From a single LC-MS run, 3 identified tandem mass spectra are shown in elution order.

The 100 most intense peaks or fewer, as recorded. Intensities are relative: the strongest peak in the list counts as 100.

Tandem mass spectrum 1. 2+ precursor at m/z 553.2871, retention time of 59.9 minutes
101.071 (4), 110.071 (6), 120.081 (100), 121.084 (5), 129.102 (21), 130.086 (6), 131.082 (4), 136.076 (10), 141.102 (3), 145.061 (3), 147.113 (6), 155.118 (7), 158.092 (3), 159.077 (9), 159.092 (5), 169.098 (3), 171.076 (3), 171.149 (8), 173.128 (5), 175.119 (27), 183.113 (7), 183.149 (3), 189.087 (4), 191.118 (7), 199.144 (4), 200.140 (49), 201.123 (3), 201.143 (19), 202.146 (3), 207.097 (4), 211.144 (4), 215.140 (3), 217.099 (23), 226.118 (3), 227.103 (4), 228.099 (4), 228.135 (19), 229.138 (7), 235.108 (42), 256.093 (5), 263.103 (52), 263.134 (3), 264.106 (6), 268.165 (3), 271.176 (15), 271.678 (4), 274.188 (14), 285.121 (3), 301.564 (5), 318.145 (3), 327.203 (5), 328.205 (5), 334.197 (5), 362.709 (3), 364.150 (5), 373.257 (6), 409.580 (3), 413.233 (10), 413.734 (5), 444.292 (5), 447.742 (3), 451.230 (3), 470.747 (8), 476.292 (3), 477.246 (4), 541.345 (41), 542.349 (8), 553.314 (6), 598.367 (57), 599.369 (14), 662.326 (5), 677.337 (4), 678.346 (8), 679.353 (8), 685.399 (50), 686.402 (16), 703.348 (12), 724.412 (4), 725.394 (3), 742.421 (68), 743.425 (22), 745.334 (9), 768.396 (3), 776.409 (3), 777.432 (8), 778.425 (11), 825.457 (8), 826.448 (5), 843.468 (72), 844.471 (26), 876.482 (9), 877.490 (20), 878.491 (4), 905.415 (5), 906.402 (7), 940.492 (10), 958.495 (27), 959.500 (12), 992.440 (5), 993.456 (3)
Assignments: [(175.119, "y1"), (274.188, "y2"), (373.257, "y3"), (444.292, "y4"), (541.345, "y5"), (271.176, "y5++"), (598.367, "y6"), (685.399, "y7"), (742.421, "y8"), (843.468, "y9"), (958.495, "y10"), (263.103, "b2"), (364.150, "b3"), (158.092, "y1-NH3"), (334.197, "y7-H2O++"), (724.412, "y8-H2O"), (725.394, "y8-NH3"), (362.709, "y8-H2O++"), (825.457, "y9-H2O"), (826.448, "y9-NH3"), (413.233, "y9-H2O++"), (940.492, "y10-H2O"), (470.747, "y10-H2O++"), (235.108, "a2"), (131.082, "int(TG-CO)"), (141.102, "int(PA-CO)"), (145.061, "int(GS)"), (159.077, "int(TG)"), (169.098, "int(PA)"), (171.149, "int(VV-CO)"), (199.144, "int(VV)"), (226.118, "int(GPA)"), (268.165, "int(PAV)"), (120.081, "immonium F"), (121.084, "immonium F iso1"), (264.106, "b2 iso1"), (271.678, "y5++ iso1"), (413.734, "y9-H2O++ iso1"), (542.349, "y5 iso1"), (599.369, "y6 iso1"), (686.402, "y7 iso1"), (743.425, "y8 iso1"), (844.471, "y9 iso1"), (959.500, "y10 iso1")]
Candidate: FDTGSGPAVVR - near certain
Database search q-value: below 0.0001; Protein: Basement membrane-specific heparan sulfate proteoglycan core protein (DPMN_129146, A0A9D4H579); Neutral mass: 1104.560 Da

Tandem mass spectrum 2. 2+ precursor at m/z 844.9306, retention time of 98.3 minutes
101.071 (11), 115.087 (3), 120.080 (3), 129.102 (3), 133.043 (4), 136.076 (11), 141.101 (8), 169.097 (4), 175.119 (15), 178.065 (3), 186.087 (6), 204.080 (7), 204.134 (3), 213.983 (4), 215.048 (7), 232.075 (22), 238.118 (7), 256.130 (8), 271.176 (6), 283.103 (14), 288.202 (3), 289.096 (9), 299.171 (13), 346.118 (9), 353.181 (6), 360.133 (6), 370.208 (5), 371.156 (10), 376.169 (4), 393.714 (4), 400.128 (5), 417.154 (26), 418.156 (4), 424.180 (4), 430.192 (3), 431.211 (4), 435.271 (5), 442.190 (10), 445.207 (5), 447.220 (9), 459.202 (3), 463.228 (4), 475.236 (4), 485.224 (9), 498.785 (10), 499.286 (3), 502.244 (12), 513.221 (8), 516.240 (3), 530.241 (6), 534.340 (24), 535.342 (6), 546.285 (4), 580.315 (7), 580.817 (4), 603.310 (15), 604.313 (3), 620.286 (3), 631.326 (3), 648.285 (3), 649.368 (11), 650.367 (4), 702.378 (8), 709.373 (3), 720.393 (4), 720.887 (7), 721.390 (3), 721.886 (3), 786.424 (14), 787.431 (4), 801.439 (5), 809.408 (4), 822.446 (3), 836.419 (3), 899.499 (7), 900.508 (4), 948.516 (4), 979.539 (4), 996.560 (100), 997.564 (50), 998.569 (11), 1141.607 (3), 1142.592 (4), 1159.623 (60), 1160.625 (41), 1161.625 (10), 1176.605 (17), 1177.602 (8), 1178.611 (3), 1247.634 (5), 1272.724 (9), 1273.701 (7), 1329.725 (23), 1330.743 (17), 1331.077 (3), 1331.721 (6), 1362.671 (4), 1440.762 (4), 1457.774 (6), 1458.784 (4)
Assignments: [(175.119, "y1"), (288.202, "y2"), (435.271, "y3"), (534.340, "y4"), (649.368, "y5"), (786.424, "y6"), (899.499, "y7"), (996.560, "y8"), (498.785, "y8++"), (1159.623, "y9"), (580.315, "y9++"), (1329.725, "y11"), (1457.774, "y12"), (809.408, "y13++"), (232.075, "b2"), (360.133, "b3"), (417.154, "b4"), (530.241, "b5"), (271.176, "y2-NH3"), (979.539, "y8-NH3"), (1141.607, "y9-H2O"), (1142.592, "y9-NH3"), (1440.762, "y12-NH3"), (720.393, "y12-H2O++"), (720.887, "y12-NH3++"), (400.128, "b4-NH3"), (204.080, "a2"), (502.244, "a5"), (836.419, "precursor-NH3++"), (186.087, "int(QG)"), (289.096, "int(C[Carbamidomethyl]Q)"), (299.171, "int(QGI)"), (346.118, "int(C[Carbamidomethyl]QG)"), (459.202, "int(C[Carbamidomethyl]QGI)"), (463.228, "int(PLHD)"), (101.071, "immonium Q"), (120.080, "immonium F"), (133.043, "immonium C(cam)"), (136.076, "immonium Y"), (418.156, "b4 iso1"), (499.286, "y8++ iso1"), (535.342, "y4 iso1"), (580.817, "y9++ iso1"), (650.367, "y5 iso1"), (721.390, "y12-NH3++ iso1"), (721.886, "y12-NH3++ iso2"), (787.431, "y6 iso1"), (900.508, "y7 iso1"), (997.564, "y8 iso1"), (998.569, "y8 iso2"), (1160.625, "y9 iso1"), (1161.625, "y9 iso2"), (1458.784, "y12 iso1")]
Candidate: AC[Carbamidomethyl]QGIYPLHDVFIR - near certain
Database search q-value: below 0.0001; Protein: Small ribosomal subunit protein eS1 (DPMN_115966, A0A9D4KNV9); Neutral mass: 1687.847 Da

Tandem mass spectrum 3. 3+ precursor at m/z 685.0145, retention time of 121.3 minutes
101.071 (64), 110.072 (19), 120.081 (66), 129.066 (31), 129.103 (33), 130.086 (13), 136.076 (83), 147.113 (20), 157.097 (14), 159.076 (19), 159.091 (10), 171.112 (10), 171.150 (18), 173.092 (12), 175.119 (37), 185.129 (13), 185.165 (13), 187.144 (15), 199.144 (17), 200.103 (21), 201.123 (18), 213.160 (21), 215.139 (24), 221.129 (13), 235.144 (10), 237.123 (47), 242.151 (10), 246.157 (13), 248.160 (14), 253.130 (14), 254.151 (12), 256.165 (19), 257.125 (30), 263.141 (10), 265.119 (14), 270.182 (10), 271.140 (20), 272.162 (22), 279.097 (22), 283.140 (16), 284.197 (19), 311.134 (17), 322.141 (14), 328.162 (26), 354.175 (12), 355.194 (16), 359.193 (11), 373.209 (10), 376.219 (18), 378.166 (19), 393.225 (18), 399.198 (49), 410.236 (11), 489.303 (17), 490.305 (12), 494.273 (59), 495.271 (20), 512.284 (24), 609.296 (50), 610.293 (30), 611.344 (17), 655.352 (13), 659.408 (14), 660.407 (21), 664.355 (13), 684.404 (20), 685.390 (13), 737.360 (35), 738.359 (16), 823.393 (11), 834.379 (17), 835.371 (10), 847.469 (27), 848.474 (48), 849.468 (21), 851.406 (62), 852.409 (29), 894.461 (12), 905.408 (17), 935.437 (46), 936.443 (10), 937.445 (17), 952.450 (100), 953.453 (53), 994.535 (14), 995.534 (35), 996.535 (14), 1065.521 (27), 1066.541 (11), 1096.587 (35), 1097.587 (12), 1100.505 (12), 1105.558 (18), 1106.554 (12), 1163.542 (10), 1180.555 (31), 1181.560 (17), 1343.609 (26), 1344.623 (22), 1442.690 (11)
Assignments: [(175.119, "y1"), (246.157, "y2"), (393.225, "y3"), (494.273, "y4"), (609.296, "y5"), (737.360, "y6"), (851.406, "y7"), (952.450, "y8"), (1180.555, "y10"), (1442.690, "y12"), (129.066, "b2"), (257.125, "b3"), (328.162, "b4"), (399.198, "b5"), (512.284, "b6"), (834.379, "y7-NH3"), (1163.542, "y10-NH3"), (311.134, "b4-NH3"), (101.071, "a2"), (171.150, "int(VV-CO)"), (185.129, "int(AI)"), (185.165, "int(IV-CO)"), (187.144, "int(IT-CO)"), (199.144, "int(VV)"), (200.103, "int(AQ)"), (213.160, "int(IV)"), (215.139, "int(IT)"), (235.144, "int(VY-CO)"), (256.165, "int(AAI)"), (263.141, "int(VY)"), (271.140, "int(AQA)"), (279.097, "int(YD)"), (284.197, "int(AIV)"), (378.166, "int(VYD)"), (120.081, "immonium F"), (136.076, "immonium Y"), (738.359, "y6 iso1"), (852.409, "y7 iso1"), (953.453, "y8 iso1"), (1181.560, "y10 iso1")]
Candidate: GAQAAIVVYDITNQDTFAR - near certain
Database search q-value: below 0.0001; Protein: small monomeric GTPase (DPMN_187821, A0A9D4DSA8); Neutral mass: 2052.022 Da

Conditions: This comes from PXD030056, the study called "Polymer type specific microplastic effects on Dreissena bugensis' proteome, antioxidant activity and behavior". In terms of species, the sample is from Dreissena rostriformis bugensis. Protein digestion was performed with trypsin. Source instrument: Q Exactive HF-X.